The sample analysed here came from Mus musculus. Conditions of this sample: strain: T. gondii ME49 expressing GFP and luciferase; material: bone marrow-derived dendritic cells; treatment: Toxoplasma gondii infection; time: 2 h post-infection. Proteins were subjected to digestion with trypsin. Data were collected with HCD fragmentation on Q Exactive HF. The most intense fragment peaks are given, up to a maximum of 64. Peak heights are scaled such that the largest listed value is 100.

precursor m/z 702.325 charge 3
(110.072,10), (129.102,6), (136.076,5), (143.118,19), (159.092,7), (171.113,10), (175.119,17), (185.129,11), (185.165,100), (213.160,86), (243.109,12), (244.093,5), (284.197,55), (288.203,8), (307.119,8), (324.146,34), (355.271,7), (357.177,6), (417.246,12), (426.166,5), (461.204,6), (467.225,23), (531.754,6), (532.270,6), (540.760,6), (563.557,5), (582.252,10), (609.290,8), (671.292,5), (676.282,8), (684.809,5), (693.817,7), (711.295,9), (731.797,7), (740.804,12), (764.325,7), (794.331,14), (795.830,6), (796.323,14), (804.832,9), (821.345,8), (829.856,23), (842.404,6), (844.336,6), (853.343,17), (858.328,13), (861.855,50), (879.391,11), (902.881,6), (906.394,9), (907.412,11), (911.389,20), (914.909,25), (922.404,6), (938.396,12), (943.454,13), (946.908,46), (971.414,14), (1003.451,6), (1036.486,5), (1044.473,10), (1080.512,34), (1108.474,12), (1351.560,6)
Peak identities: 110.072 immonium H | 136.076 immonium Y | 143.118 int AV-CO | 171.113 int AV | 175.119 y1 | 185.129 int LA | 185.165 a2 | 213.160 b2 | 243.109 int NQ | 244.093 int EN | 284.197 b3 | 467.225 y3 | 582.252 y4 | 676.282 y10++ | 711.295 y5 | 731.797 y11-H2O++ | 740.804 y11++ | 794.331 y6-CH4SO | 795.830 y12-H2O++ | 796.323 y12-NH3++ | 804.832 y12++ | 829.856 y13-CH4SO++ | 853.343 y13-NH3++ | 858.328 y6 | 861.855 y13++ | 879.391 y14-CH4SO++ | 902.881 y14-NH3++ | 907.412 y7-CH4SO | 911.389 y14++ | 914.909 y15-CH4SO++ | 938.396 y15-NH3++ | 946.908 y15++ | 971.414 y7 | 1003.451 y16++ | 1044.473 y8-CH4SO | 1108.474 y8 | 1351.560 y10
Rank 1: VLAVNQENEHLM[+15.9949]EDYER
Conf.: 0.99
Close rivals: none in contention
Theoretical neutral mass: 2103.9531 Da | Intensity explained: 75% | Backbone bonds with an ion: 14 of 16 | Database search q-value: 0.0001 | From protein: Alpha-actinin-4 (Actn4, P57780) | Protein positions: 285-301 | Organism: Mus musculus | Measured neutral mass: 2103.953 Da